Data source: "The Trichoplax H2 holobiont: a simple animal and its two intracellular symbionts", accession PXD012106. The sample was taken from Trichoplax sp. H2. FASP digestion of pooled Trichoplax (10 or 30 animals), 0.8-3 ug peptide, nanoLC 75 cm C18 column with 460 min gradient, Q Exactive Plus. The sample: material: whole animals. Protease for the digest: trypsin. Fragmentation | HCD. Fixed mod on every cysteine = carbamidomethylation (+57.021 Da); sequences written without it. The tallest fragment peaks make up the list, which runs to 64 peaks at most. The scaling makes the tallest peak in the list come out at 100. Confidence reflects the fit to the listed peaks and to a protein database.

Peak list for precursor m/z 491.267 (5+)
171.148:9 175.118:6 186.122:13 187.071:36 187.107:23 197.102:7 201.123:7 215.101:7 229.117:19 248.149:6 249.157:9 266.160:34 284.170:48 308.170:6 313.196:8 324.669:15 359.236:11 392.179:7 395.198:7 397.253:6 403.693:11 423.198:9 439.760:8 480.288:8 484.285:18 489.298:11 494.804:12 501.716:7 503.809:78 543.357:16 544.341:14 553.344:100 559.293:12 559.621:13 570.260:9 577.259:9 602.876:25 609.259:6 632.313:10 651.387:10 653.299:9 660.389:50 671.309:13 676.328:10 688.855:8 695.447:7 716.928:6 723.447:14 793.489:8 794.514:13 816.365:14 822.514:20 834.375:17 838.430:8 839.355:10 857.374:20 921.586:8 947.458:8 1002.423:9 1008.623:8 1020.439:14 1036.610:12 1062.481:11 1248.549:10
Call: DADGLHFTYLDVVGRPVISIHK
Assignment confidence: 99%
Molecular formula: C112H174N30O32
Calculated mass: 2451.2910 Da
Intensity explained: 61%
Cleavages seen: 12 of 21
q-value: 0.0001
Protein match: Dolichyl-diphosphooligosaccharide--protein glycosyltransferase subunit 1 (TRIADDRAFT_56383, B3RXZ4)
Precursor neutral mass: 2451.299 Da
Order not shown by the fragments: D1-A2, D3-H6, F7-T8, G14-R15, P16-I18, H21-K22
Interpreted peaks: 284.170: y2, 397.253: y3, 484.285: y4, 793.489: y7, 503.809: y9²⁺, 553.344: y10²⁺, 602.876: y11²⁺, 660.389: y12²⁺, 716.928: y13²⁺, 187.071: b2, 609.259: b6, 857.374: b8, 1020.439: b9, 1248.549: b11, 266.160: y2-H2O, 494.804: y9-H2O²⁺, 544.341: y10-H2O²⁺, 651.387: y12-H2O²⁺, 1002.423: b9-H2O, 501.716: b9-H2O²⁺, 187.107: internal-DV-CO, 201.123: internal-IS, 215.101: internal-DV, 229.117: internal-LD, 308.170: internal-GLH, 313.196: internal-VGR, 392.179: internal-YLD, 423.198: internal-DGLH